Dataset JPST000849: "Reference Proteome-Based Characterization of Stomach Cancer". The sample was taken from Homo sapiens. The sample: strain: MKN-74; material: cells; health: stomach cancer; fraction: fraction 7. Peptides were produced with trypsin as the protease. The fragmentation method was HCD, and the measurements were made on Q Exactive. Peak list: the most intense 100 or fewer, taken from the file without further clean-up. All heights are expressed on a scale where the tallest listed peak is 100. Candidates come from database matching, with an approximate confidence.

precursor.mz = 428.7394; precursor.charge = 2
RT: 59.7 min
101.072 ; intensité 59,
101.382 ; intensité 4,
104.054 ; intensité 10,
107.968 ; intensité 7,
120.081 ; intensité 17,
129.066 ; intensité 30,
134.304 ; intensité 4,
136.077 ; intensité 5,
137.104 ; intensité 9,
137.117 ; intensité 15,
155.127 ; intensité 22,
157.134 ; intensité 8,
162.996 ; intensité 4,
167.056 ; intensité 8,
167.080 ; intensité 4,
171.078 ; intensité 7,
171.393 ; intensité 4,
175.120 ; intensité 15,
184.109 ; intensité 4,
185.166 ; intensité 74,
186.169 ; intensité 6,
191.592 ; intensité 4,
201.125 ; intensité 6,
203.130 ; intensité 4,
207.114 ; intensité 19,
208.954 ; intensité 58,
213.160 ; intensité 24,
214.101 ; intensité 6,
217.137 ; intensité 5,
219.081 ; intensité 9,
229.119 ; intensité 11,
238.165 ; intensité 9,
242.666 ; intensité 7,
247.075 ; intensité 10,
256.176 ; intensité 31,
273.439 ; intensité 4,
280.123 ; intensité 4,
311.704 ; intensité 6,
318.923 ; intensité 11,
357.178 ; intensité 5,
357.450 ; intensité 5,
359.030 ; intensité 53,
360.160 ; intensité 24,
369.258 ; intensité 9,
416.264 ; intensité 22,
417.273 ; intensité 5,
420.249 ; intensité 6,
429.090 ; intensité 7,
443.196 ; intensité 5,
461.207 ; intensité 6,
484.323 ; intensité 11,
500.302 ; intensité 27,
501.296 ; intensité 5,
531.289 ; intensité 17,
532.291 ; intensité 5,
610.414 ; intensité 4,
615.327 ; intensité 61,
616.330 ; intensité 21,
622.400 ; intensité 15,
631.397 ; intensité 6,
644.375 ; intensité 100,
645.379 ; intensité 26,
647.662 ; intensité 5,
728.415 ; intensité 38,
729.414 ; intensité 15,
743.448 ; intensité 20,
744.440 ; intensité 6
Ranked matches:
1. GALDMLTK(+8.01), near certain, 99%
Modifications: a heavy SILAC label on K8 | Molecular formula: C30[13C]6H65N7[15N]2O12S | Precursor error: +3.2 ppm | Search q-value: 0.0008 | Protein match: L-xylulose reductase (DCXR, Q7Z4W1) | Organism: Homo sapiens | Neutral mass: 855.464 Da
Assigned peaks: 615.327: y5 | 101.072: a2 | 728.415: y6 | 256.176: y2 | 129.066: b2 | 500.302: y4 | 360.160: internal LDM | 155.127: y1 | 616.330: y5 iso1 | 137.117: y1-18 | 729.414: y6 iso1 | 104.054: imm M | 369.258: y3 | 238.165: y2-18 | 461.207: internal DMLT | 357.178: b4